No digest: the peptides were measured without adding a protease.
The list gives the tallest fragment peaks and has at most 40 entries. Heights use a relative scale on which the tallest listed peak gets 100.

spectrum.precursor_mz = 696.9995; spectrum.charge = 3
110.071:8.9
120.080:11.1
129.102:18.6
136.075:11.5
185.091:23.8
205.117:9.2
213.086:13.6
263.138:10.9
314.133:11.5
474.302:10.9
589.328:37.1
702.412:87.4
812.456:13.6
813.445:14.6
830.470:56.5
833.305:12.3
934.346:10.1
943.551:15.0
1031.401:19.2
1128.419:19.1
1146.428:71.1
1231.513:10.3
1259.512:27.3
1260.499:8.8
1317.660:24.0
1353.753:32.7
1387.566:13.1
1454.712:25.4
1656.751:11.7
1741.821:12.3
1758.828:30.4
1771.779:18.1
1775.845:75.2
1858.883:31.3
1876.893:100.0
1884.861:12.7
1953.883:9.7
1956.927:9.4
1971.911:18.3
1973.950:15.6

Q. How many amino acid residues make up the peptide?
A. Number of residues: 19.

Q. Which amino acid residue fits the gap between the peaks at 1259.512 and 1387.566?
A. The peaks are 128.054 apart, matching glutamine (Q) with residue mass 128.059.

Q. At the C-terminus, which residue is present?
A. It is valine (V).

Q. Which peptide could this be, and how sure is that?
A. DPTGTYHGDSDLQLDRISV
Probability correct: 0.99

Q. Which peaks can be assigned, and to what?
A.
m/z 110.071: imm(H)
m/z 136.075: imm(Y)
m/z 185.091: a2+
m/z 205.117: y2+
m/z 213.086: b2+
m/z 314.133: b3+
m/z 474.302: y4+
m/z 589.328: y5+
m/z 702.412: y6+
m/z 812.456: y7-H2O+
m/z 813.445: y7-NH3+
m/z 830.470: y7+
m/z 943.551: y8+
m/z 1031.401: b10+
m/z 1128.419: b11-H2O+
m/z 1146.428: b11+
m/z 1231.513: a12+
m/z 1259.512: b12+
m/z 1317.660: y12+
m/z 1387.566: b13+
m/z 1454.712: y13+
m/z 1758.828: y16-NH3+
m/z 1771.779: b16+
m/z 1775.845: y16+
m/z 1858.883: y17-H2O+
m/z 1876.893: y17+
m/z 1884.861: b17+
m/z 1953.883: b18-H2O+
m/z 1956.927: y18-NH3+
m/z 1971.911: b18+
m/z 1973.950: y18+